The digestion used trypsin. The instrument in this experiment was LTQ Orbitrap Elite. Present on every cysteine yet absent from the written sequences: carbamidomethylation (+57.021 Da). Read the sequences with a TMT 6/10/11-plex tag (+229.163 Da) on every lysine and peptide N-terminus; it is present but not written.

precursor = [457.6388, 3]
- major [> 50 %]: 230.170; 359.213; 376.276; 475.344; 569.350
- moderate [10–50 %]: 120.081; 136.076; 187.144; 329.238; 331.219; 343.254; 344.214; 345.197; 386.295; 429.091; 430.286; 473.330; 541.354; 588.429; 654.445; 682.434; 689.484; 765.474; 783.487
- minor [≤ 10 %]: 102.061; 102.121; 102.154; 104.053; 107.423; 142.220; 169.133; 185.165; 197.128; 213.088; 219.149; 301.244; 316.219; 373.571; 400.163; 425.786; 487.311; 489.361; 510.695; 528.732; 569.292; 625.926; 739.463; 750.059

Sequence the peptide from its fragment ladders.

The precursor m/z of 457.6388 at charge 3+ translates to a neutral mass of 1369.895 Da.

y ions: C-terminus first, starting mass water plus a proton (19.018):
y1 376.276: +357.258 = K(+229.16)
y2 475.344: +99.068 = V
y3 588.429: +113.085 = L/I
MH+ - last y ion: 782.47 = a stretch of undetermined residues

b series, N-terminal residue first, counted from a proton (1.007):
b1 359.213: +358.206 = E with the terminal +229.16
b3 569.350: +210.137 = tentatively L/I + P, order unknown
b4 682.434: +113.084 = L/I
b5 783.487: +101.053 = T
Gap from the last b ion to MH+ - H2O: 569.40 = a stretch of undetermined residues

Together the steps give E<210.137>LTLVK, with each open stretch written as its mass. I and L are not distinguished.

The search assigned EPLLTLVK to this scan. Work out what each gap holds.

PL weighs 210.137, for the gap of 210.137.
Calculated mass 1369.895 Da; observed 1369.895 Da.

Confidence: very strong, 99%
Peak annotations:
- 230.170: tag ion
- 331.219: a1
- 359.213: b1
- 376.276: y1
- 475.344: y2
- 541.354: a3
- 569.350: b3
- 588.429: y3
- 682.434: b4
- 765.474: b5-18
- 783.487: b5